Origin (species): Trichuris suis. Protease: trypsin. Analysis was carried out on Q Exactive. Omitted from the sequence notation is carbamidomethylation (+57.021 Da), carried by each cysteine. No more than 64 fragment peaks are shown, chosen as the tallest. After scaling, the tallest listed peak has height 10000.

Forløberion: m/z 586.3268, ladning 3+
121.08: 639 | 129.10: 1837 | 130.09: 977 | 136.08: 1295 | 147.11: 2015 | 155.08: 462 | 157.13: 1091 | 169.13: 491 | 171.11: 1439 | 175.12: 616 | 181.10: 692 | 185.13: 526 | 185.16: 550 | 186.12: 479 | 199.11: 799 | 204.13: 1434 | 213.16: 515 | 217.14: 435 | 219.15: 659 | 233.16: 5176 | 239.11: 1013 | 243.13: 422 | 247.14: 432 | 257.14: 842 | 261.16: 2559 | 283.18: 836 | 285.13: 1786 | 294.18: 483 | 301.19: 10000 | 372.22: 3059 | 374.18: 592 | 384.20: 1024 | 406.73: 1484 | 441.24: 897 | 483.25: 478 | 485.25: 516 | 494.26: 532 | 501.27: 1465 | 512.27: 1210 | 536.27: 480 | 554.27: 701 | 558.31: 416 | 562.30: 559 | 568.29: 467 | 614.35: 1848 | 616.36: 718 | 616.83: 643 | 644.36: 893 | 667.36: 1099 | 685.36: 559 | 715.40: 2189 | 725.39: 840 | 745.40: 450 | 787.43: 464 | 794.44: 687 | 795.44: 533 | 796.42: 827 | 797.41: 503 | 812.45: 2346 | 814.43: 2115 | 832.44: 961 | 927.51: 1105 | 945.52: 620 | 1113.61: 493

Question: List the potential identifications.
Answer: LFVFHTSLPTLEAPGK - 99%

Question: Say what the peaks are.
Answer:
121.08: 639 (?) | 129.10: 1837 (y1-H2O) | 130.09: 977 (y1-NH3) | 136.08: 1295 (?) | 147.11: 2015 (y1) | 155.08: 462 (internal PG) | 157.13: 1091 (?) | 169.13: 491 (?) | 171.11: 1439 (internal PT-CO) | 175.12: 616 (?) | 181.10: 692 (internal PT-H2O) | 185.13: 526 (?) | 185.16: 550 (?) | 186.12: 479 (y2-H2O) | 199.11: 799 (internal PT) | 204.13: 1434 (y2) | 213.16: 515 (?) | 217.14: 435 (?) | 219.15: 659 (internal FV-CO) | 233.16: 5176 (a2) | 239.11: 1013 (internal HT) | 243.13: 422 (internal LE) | 247.14: 432 (internal FV) | 257.14: 842 (internal FH-CO) | 261.16: 2559 (b2) | 283.18: 836 (y3-H2O) | 285.13: 1786 (internal FH) | 294.18: 483 (?) | 301.19: 10000 (y3) | 372.22: 3059 (y4) | 374.18: 592 (?) | 384.20: 1024 (internal VFH) | 406.73: 1484 (y8^2) | 441.24: 897 (internal PTLE) | 483.25: 478 (y5-H2O) | 485.25: 516 (internal VFHT) | 494.26: 532 (?) | 501.27: 1465 (y5) | 512.27: 1210 (internal PTLEA) | 536.27: 480 (?) | 554.27: 701 (?) | 558.31: 416 (?) | 562.30: 559 (?) | 568.29: 467 (?) | 614.35: 1848 (y6) | 616.36: 718 (a5) | 616.83: 643 (y12-H2O^2) | 644.36: 893 (b5) | 667.36: 1099 (?) | 685.36: 559 (?) | 715.40: 2189 (y7) | 725.39: 840 (?) | 745.40: 450 (b6) | 787.43: 464 (?) | 794.44: 687 (y8-H2O) | 795.44: 533 (?) | 796.42: 827 (?) | 797.41: 503 (?) | 812.45: 2346 (y8) | 814.43: 2115 (b7-H2O) | 832.44: 961 (b7) | 927.51: 1105 (b8-H2O) | 945.52: 620 (b8) | 1113.61: 493 (y11)